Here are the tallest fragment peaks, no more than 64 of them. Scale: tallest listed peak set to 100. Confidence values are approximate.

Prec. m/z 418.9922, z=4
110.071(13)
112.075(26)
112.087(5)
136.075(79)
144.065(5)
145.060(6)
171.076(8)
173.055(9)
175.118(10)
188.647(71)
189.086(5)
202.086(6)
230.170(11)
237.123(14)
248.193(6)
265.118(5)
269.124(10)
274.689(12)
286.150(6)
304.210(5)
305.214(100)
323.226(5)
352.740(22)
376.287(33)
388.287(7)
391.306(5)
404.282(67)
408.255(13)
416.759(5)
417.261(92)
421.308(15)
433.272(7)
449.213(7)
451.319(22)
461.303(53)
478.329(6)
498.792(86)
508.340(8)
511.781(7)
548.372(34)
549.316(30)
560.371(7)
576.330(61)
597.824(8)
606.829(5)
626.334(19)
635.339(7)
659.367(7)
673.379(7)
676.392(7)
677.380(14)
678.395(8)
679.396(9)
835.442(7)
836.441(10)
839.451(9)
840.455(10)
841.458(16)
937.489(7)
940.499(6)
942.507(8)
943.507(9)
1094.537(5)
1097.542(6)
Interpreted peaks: y1 451.319; y2 548.372; y2++ 274.689; y3++ 352.740; y4++ 417.261; y5++ 498.792; y6++ 549.316; y7++ 606.829; y8++ 635.339; b1 404.282; b2 461.303; b3 576.330; b4 677.380; y4-H2O++ 408.255; y7-H2O++ 597.824; y8-H2O++ 626.334; b4-H2O 659.367; a1 376.287; internal-GD-CO 145.060; internal-GD 173.055; internal-TY-CO 237.123; internal-TY 265.118; internal-ER 286.150; internal-YER 449.213; imm. R-NH3 112.087; imm. Y 136.075; tag ion 305.214
Sequence: (+304.21)-VGDTYERPK(+304.21), very strong
Mods: a TMTpro tag on the N-terminus and a TMTpro tag on K9; Formula: C62[13C]14H123N15[15N]4O22; Mass error: -2.6 ppm; Backbone bonds with an ion: 8 of 8; Protein match: Fibronectin (FN1, P02751); Species: Homo sapiens; Stretches of unproven order: none

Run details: The sample was obtained from Homo sapiens. Peptides were generated by digestion with trypsin. Which instrument and fragmentation? Orbitrap Exploris 480 and HCD.